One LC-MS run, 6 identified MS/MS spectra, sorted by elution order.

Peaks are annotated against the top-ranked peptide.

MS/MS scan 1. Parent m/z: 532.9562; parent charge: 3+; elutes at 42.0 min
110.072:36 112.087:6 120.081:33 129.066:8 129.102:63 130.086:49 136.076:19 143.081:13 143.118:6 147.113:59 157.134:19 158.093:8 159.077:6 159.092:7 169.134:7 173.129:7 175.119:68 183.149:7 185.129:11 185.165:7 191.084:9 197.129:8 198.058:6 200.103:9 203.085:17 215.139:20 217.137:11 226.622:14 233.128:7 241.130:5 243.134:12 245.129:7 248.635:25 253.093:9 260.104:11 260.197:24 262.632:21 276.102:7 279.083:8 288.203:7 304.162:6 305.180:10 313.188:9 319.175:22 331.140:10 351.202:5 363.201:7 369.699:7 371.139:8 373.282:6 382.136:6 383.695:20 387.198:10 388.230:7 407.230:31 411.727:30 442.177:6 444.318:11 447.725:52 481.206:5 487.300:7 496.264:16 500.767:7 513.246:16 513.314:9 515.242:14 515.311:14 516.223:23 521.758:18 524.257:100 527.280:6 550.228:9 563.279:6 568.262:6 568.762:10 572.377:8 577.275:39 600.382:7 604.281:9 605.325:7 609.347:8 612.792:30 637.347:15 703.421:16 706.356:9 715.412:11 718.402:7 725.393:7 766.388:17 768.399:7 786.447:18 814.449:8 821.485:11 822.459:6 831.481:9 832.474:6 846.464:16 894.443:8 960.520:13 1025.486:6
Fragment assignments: 147.113 -> y1 | 260.197 -> y2 | 373.282 -> y3 | 444.318 -> y4 | 572.377 -> y5 | 703.421 -> y6 | 831.481 -> y7 | 960.520 -> y8 | 387.198 -> b3 | 524.257 -> b4 | 262.632 -> b4++ | 637.347 -> b5 | 319.175 -> b5++ | 766.388 -> b6 | 383.695 -> b6++ | 894.443 -> b7 | 447.725 -> b7++ | 1025.486 -> b8 | 513.246 -> b8++ | 577.275 -> b9++ | 612.792 -> b10++ | 129.102 -> y1-H2O | 130.086 -> y1-NH3 | 814.449 -> y7-NH3 | 241.130 -> b2-NH3 | 568.762 -> b9-NH3++ | 604.281 -> b10-NH3++ | 496.264 -> a4 | 609.347 -> a5 | 527.280 -> parent-NH3+++ | 157.134 -> int AL-CO | 185.129 -> int AL | 200.103 -> int QA | 215.139 -> int LE-CO | 243.134 -> int LE | 260.104 -> int QM | 313.188 -> int QAL | 110.072 -> imm(H) | 112.087 -> imm(R-NH3)
Plausible peptides:
* TREHLEQMQALLK - very high
Measured neutral mass: 1595.847 Da

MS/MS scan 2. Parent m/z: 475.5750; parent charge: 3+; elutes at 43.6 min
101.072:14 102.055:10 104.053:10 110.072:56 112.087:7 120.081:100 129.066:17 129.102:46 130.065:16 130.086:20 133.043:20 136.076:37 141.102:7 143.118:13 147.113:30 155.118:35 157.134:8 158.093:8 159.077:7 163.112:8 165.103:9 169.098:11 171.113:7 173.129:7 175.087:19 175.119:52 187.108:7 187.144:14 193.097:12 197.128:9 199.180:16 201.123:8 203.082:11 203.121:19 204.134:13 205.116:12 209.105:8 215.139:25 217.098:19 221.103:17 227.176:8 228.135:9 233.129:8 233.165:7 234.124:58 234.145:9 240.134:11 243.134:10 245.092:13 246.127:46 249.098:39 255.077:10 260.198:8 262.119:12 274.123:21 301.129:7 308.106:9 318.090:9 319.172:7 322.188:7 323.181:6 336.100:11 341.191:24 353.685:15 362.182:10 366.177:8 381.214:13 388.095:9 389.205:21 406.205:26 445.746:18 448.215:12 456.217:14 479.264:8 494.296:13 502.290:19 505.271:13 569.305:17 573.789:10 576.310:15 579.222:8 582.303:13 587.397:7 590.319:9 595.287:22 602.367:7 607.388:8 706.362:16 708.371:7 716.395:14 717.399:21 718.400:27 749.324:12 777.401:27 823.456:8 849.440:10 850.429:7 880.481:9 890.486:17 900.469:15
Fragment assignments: 147.113 -> y1 | 204.134 -> y2 | 341.191 -> y3 | 456.217 -> y4 | 569.305 -> y5 | 706.362 -> y6 | 353.685 -> y6++ | 777.401 -> y7 | 389.205 -> y7++ | 890.486 -> y8 | 445.746 -> y8++ | 502.290 -> y9++ | 582.303 -> y10++ | 262.119 -> b2 | 129.102 -> y1-H2O | 130.086 -> y1-NH3 | 187.108 -> y2-NH3 | 323.181 -> y3-H2O | 573.789 -> y10-NH3++ | 245.092 -> b2-NH3 | 234.124 -> a2 | 322.188 -> int IAH | 366.177 -> int HID | 110.072 -> imm(H) | 120.081 -> imm(F) | 133.043 -> imm(C(cam))
Plausible peptides:
* NFC[Carbamidomethyl]IIAHIDHGK - very high
Measured neutral mass: 1423.703 Da
Likely co-fragmented peptide: AGDTILFSK/2 at m/z 476.26, with 129.066 -> b2 | 234.145 -> y2 | 381.214 -> y3 | 494.296 -> y4 | 823.456 -> y7 | 880.481 -> y8

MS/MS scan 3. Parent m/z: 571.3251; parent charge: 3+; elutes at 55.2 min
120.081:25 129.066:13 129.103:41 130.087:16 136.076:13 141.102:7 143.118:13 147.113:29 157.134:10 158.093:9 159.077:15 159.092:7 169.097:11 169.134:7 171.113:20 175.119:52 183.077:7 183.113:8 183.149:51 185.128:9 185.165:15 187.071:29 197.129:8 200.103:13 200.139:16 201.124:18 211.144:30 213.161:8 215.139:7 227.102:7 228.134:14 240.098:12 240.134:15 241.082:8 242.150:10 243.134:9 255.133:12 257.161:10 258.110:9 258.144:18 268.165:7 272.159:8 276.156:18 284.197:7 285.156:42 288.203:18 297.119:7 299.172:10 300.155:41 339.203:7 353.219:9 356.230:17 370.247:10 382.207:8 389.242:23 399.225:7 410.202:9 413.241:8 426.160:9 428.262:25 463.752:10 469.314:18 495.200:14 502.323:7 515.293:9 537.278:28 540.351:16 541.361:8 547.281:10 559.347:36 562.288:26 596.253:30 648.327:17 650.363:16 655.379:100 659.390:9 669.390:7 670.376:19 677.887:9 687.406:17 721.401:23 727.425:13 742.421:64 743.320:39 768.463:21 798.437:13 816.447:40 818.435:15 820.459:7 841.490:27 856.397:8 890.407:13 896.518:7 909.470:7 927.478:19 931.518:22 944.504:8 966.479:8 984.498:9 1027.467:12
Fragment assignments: 147.113 -> y1 | 276.156 -> y2 | 389.242 -> y3 | 502.323 -> y4 | 559.347 -> y5 | 687.406 -> y6 | 816.447 -> y7 | 944.504 -> y8 | 257.161 -> b2 | 356.230 -> b3 | 469.314 -> b4 | 540.351 -> b5 | 655.379 -> b6 | 768.463 -> b7 | 896.518 -> b8 | 129.103 -> y1-H2O | 130.087 -> y1-NH3 | 258.144 -> y2-H2O | 669.390 -> y6-H2O | 670.376 -> y6-NH3 | 798.437 -> y7-H2O | 927.478 -> y8-NH3 | 463.752 -> y8-H2O++ | 240.134 -> b2-NH3 | 120.081 -> b2-H2O++ | 339.203 -> b3-NH3 | 284.197 -> int VLA | 299.172 -> int QGL | 300.155 -> int LAD | 399.225 -> int VLAD | 413.241 -> int LADL
Plausible peptides:
* KQVLADLQEQGLLEK - very high
Measured neutral mass: 1710.953 Da
Likely co-fragmented peptide: QNPHGEAGVVAIFSQR/3 at m/z 570.63, with 175.119 -> y1 | 537.278 -> y4 | 650.363 -> y5 | 721.401 -> y6 | 890.407 -> b9

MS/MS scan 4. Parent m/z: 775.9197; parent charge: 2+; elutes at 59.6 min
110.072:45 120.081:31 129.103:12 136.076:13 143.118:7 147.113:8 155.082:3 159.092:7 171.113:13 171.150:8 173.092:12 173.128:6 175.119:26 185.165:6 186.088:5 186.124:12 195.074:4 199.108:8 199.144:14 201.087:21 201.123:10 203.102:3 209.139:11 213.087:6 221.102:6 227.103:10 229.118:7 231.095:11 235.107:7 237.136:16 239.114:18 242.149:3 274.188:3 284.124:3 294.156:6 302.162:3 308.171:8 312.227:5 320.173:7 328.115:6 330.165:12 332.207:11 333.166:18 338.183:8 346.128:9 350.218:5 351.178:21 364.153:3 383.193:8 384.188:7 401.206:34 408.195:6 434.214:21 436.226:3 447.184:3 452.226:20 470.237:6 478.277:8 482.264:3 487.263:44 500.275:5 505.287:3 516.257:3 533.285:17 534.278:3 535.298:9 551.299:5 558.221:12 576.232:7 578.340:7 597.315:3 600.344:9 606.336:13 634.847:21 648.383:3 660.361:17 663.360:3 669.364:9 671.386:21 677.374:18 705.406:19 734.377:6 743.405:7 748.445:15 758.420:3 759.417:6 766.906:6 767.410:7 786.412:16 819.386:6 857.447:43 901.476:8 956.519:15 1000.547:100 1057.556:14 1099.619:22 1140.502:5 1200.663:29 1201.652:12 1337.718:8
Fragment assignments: 175.119 -> y1 | 1000.547 -> y8 | 1099.619 -> y9 | 1200.663 -> y10 | 1337.718 -> y11 | 669.364 -> y11++ | 351.178 -> b3 | 452.226 -> b4 | 551.299 -> b5 | 384.188 -> y3-NH3 | 660.361 -> y11-H2O++ | 333.166 -> b3-H2O | 434.214 -> b4-H2O | 533.285 -> b5-H2O | 186.124 -> a2 | 766.906 -> parent-H2O++ | 767.410 -> parent-NH3++ | 320.173 -> int VHT-H2O | 338.183 -> int VHT | 110.072 -> imm(H) | 120.081 -> imm(F)
Plausible peptides:
* NVHTVPLFIEPER - high
Measured neutral mass: 1549.825 Da

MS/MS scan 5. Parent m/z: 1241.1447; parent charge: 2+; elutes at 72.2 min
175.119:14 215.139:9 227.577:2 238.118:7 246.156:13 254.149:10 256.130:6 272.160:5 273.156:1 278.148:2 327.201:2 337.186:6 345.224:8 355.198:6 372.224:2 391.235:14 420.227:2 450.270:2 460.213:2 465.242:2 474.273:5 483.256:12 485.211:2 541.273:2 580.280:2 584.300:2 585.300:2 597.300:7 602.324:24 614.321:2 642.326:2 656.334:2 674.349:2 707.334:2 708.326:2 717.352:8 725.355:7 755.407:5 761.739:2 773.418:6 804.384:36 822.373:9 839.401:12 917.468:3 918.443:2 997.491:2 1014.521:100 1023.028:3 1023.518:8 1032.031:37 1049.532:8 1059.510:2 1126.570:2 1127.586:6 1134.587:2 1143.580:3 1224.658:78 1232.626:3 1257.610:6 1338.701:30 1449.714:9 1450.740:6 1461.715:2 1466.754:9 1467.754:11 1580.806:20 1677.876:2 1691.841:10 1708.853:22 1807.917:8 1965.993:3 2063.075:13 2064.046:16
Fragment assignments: 175.119 -> y1 | 246.156 -> y2 | 345.224 -> y3 | 602.324 -> y5 | 717.352 -> y6 | 804.384 -> y7 | 917.468 -> y8 | 1014.521 -> y9 | 1224.658 -> y11 | 1338.701 -> y12 | 1466.754 -> y13 | 1580.806 -> y14 | 1708.853 -> y15 | 1807.917 -> y16 | 1965.993 -> y18 | 1032.031 -> y19++ | 215.139 -> b2 | 272.160 -> b3 | 674.349 -> b7 | 773.418 -> b8 | 1143.580 -> b11 | 1257.610 -> b12 | 1467.754 -> b14 | 585.300 -> y5-NH3 | 1691.841 -> y15-NH3 | 1023.028 -> y19-H2O++ | 1023.518 -> y19-NH3++ | 254.149 -> b3-H2O | 656.334 -> b7-H2O | 755.407 -> b8-H2O | 1450.740 -> b14-NH3 | 1232.626 -> parent-NH3++ | 238.118 -> int PGT-H2O | 256.130 -> int PGT | 355.198 -> int PGTV | 483.256 -> int PGTVQ | 485.211 -> int QNQN | 597.300 -> int PGTVQN
Plausible peptides:
* ITGFPGTVQNQNPLPISDQEVAR - very high
Measured neutral mass: 2480.275 Da

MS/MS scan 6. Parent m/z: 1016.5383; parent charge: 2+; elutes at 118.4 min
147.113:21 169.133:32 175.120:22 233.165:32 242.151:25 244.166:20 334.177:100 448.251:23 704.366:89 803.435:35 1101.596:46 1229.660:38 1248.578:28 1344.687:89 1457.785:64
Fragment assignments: 175.120 -> y1 | 448.251 -> y4 | 704.366 -> y7 | 1101.596 -> y11 | 1344.687 -> y14 | 1457.785 -> y15 | 334.177 -> b3 | 803.435 -> b7 | 1229.660 -> b12 | 242.151 -> int IQ
Plausible peptides:
* SVFIQLDGAGQLVAANSVSR - high
Measured neutral mass: 2031.062 Da

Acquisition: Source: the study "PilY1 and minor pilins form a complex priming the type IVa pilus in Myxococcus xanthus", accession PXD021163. Taxonomy: Myxococcus xanthus DK 1622. Experimental condition: strain: DK1622 derivative. The protease here was trypsin. Instrument used: Q Exactive.